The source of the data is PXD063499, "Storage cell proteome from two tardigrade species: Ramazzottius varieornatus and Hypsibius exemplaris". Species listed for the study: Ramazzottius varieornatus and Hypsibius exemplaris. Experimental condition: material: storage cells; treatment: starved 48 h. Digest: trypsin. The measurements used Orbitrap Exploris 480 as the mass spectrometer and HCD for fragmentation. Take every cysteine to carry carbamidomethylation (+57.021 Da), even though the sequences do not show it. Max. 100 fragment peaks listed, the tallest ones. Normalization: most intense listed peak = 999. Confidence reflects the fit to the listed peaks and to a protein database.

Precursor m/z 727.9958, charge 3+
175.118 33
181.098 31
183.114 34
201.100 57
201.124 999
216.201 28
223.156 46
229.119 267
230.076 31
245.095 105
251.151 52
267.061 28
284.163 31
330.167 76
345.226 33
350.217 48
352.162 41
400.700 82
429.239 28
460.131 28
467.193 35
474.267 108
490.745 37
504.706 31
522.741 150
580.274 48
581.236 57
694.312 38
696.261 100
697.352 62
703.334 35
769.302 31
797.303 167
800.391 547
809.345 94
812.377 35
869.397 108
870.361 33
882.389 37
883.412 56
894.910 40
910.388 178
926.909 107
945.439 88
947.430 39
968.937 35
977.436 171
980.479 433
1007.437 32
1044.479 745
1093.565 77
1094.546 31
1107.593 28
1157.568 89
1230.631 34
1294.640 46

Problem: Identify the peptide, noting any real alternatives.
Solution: DLTDNDDVHIPM[Oxidation]PGGDEGLR [0.99]

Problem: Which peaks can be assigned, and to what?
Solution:
175.12,y1
201.12,a2
223.16,internal HI-28
229.12,b2
230.08,internal DN
245.10,internal PM[Oxidation]
251.15,internal HI
330.17,b3
345.23,y3
350.22,internal VHI
352.16,internal DVH
400.70,y8^2
460.13,internal DNDD
467.19,internal DDVH
474.27,y4
490.75,y10-64^2
504.71,b9-17^2
522.74,y10^2
697.35,y13^2
703.33,y7
800.39,y8
812.38,y15^2
869.40,y16^2
870.36,b8-18
894.91,y17-64^2
910.39,b17-18^2
926.91,y17^2
945.44,y18-64^2
947.43,y9
977.44,y18^2
980.48,y10-64
1044.48,y10
1093.57,y11-64
1157.57,y11
1230.63,y12-64
1294.64,y12

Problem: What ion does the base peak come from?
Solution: Assignment for m/z 201.124: a2, i.e. the first 2 residues (DL), charge 1+, minus CO.

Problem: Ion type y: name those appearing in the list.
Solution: y1, y3, y4, y7, y8, y9, y10, y11, y12, y13, y15, y16, y17 and y18.

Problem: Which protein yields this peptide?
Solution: Vitellogenin domain-containing protein (RvY_01091-1, A0A1D1UL60, Ramazzottius varieornatus), residues 2653 to 2672.